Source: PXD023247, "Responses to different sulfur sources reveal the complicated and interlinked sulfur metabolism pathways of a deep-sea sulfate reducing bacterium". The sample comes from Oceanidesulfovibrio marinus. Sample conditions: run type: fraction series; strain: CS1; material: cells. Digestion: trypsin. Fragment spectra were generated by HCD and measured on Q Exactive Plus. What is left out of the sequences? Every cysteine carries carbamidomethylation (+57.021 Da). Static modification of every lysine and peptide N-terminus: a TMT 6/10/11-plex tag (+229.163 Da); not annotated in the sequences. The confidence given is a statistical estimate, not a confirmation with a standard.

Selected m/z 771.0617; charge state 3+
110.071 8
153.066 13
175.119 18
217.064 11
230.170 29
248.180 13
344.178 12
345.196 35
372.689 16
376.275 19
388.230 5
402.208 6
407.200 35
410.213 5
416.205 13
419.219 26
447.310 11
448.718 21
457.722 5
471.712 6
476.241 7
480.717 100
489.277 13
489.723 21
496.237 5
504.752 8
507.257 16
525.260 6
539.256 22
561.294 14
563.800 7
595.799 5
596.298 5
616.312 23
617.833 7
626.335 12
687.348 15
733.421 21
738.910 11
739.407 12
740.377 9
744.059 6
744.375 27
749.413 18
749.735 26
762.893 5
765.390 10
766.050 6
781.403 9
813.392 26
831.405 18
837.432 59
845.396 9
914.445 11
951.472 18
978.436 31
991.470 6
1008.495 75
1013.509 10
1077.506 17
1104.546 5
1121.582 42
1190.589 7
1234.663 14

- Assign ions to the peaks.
  - y1, 175.12
- y3, 388.23
- y4, 489.28
- y5, 626.34
- y6, 740.38
- y7, 837.43
- y7^2+, 419.22
- y8, 951.47
- y8^2+, 476.24
- y9, 1008.50
- y9^2+, 504.75
- y10, 1121.58
- y10^2+, 561.29
- y11, 1234.66
- y11^2+, 617.83
- b1, 345.20
- b4, 616.31
- b5, 687.35
- b6, 744.38
- b7, 831.41
- b8, 978.44
- b9, 1077.51
- b10, 1190.59
- y7-H2O^2+, 410.21
- y9-NH3, 991.47
- y9-NH3^2+, 496.24
- y10-NH3, 1104.55
- b7-H2O, 813.39
- b8-CH4SO, 914.45
- b9-CH4SO, 1013.51
- p-NH3^3+, 765.39
- immonium H, 110.07
- tag ion, 230.17

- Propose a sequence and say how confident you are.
  N[Deamidated]GVDAGSM[Oxidation]VLLGNPNHTNVR, probability 99%